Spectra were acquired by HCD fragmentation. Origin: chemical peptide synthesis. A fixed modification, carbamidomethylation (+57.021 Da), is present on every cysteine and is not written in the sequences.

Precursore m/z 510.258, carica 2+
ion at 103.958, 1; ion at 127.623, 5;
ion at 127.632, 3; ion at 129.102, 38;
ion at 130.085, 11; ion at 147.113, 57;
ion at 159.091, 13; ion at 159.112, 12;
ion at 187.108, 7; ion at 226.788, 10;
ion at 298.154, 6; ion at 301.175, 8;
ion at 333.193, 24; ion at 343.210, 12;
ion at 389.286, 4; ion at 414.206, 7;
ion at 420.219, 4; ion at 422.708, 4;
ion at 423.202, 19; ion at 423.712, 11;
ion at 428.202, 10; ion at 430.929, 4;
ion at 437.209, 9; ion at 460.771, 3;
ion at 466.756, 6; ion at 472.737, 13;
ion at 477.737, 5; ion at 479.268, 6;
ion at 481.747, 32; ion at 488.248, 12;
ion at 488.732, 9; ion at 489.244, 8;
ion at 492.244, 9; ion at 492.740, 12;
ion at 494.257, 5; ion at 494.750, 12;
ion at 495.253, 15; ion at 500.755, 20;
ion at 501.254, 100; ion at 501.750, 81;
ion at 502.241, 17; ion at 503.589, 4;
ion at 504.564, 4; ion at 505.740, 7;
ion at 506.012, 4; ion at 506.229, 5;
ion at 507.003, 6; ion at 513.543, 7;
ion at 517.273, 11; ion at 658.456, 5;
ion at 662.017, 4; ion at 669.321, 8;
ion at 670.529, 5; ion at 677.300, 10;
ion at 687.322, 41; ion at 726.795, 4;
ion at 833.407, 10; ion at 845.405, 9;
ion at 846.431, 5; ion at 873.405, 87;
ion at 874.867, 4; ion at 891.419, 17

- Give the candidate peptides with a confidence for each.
  SVRCPSWK
Confidence: high
Next best: -

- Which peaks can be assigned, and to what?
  {"y1 +K": 147.11, "y2 +W": 333.19, "y3 +S": 420.22, "y4 +P": 517.27, "y5 +C": 677.30, "y6 +R": 833.41, "b2 +SV": 187.11, "b3 +R": 343.21, "b6 +CPS": 687.32, "b7 +W": 873.41, "b7(2+)": 437.21, "y1-H2O": 129.10, "y1-NH3": 130.09, "b6-H2O": 669.32, "b7-H2O(2+)": 428.20, "a2": 159.11, "a7": 845.41, "precursor-H2O(2+)": 501.25, "precursor-NH3(2+)": 501.75, "imm(W)": 159.09}

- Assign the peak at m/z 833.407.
  m/z 833.407 is due to y6, that is, the last 6 residues (RCPSWK), charge 1+.

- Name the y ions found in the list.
  y1, y2, y3, y4, y5 and y6.

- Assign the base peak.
  m/z: 501.254 | Ion: precursor-H2O(2+) | Description: the whole peptide after loss of water